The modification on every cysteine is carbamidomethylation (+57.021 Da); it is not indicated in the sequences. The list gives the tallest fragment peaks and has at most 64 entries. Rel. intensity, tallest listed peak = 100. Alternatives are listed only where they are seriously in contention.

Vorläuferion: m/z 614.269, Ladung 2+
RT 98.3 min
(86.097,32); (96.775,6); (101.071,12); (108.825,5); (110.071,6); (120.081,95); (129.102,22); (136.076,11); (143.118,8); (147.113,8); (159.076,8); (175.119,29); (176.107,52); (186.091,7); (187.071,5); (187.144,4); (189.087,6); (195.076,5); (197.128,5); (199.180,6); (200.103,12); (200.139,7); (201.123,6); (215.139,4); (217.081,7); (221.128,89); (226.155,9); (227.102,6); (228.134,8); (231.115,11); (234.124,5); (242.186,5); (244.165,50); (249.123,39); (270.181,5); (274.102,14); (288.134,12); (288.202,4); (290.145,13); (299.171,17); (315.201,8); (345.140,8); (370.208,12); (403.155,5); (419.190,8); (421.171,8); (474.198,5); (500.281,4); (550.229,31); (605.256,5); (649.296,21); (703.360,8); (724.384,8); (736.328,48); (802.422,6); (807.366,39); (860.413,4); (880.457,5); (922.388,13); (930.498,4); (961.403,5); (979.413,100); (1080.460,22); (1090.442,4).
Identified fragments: 175.119 = y1 +R, 290.145 = y2 +D, 419.190 = y3 +E, 550.229 = y4 +M, 649.296 = y5 +V, 736.328 = y6 +S, 807.366 = y7 +A, 922.388 = y8 +D, 979.413 = y9 +G, 1080.460 = y10 +T, 249.123 = b2 +FT, 421.171 = b4 +GD, 961.403 = y9-H2O, 231.115 = b2-H2O, 288.134 = b3-H2O, 474.198 = b5-H2O, 221.128 = a2, 159.076 = internal-TG, 187.071 = internal-DA, 274.102 = internal-TGD, 345.140 = internal-TGDA, 120.081 = F immonium
Candidate peptides:
1. FTGDASVMEDR	0.99
Modifications: none; Molecular formula: C50H78N14O20S; Monoisotopic mass: 1226.5238 Da; Bond coverage: 10 of 10; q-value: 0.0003; Neutral mass: 1226.523 Da; Order not shown by the fragments: none

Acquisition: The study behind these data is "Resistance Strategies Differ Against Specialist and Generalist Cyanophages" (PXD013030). Proteolytic enzyme: trypsin. Which instrument and fragmentation? Q Exactive and HCD.